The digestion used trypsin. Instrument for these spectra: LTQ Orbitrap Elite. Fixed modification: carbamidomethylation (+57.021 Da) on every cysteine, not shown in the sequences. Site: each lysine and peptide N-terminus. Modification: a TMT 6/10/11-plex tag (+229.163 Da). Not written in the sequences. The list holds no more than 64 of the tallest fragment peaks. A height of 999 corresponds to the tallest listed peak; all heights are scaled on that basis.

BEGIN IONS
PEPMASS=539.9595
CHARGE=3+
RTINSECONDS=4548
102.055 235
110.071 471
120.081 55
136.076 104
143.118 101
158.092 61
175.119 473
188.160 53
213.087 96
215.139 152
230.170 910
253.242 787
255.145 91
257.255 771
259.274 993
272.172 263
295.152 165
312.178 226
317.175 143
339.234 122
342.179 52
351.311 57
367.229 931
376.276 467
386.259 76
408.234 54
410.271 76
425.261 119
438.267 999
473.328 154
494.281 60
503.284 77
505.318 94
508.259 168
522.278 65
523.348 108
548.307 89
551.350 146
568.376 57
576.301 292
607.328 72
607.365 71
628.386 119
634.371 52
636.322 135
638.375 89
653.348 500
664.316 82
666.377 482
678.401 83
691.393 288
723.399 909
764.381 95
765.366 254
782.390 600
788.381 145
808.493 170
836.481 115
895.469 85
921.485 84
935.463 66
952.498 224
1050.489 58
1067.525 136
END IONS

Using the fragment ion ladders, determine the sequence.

Neutral precursor mass: 1616.857 Da, from m/z 539.9595 at charge 3+.

The y ladder begins at 19.018 (water plus a proton) and is read from the C-terminus:
y1 175.119: +156.101 = R
y2 312.178: +137.059 = H
y3 425.261: +113.083 = L/I
y5 653.348: +228.087 = a mass that would fit M + P, or N + N
y6 782.390: +129.042 = E
y7 895.469: +113.079 = L/I
y8 952.498: +57.029 = G
y9 1067.525: +115.027 = D
The gap from the last y ion to the whole peptide (MH+) is 550.34, which corresponds to a gap that this step does not resolve

b ions in order from the N-terminus, measured from a proton (1.007):
b1 367.229: +366.222 = H with the terminal +229.16
b2 438.267: +71.038 = A
b3 551.350: +113.083 = L/I
b4 666.377: +115.027 = D
b5 723.399: +57.022 = G
b6 836.481: +113.082 = L/I

The steps fix HALDGLE{228.087}LHR, where a mass stands for residues that they leave open. Any L could be I.

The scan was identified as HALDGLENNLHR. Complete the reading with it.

Gap 228.087 -> NN (228.086)
Calculated mass 1616.859 Da; observed 1616.857 Da.

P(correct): 99%
Explained peaks:
102.055  Imm-E
110.071  Imm-H
158.092  y1-NH3
175.119  y1
230.170  whole tag
295.152  y2-NH3
312.178  y2
339.234  a1
342.179  int(NNL)
367.229  b1
408.234  y3-NH3
410.271  a2
425.261  y3
438.267  b2
522.278  y4-NH3
551.350  b3
636.322  y5-NH3
653.348  y5
666.377  b4
723.399  b5
764.381  y6-H2O
765.366  y6-NH3
782.390  y6
808.493  a6
836.481  b6
895.469  y7
935.463  y8-NH3
952.498  y8
1050.489  y9-NH3
1067.525  y9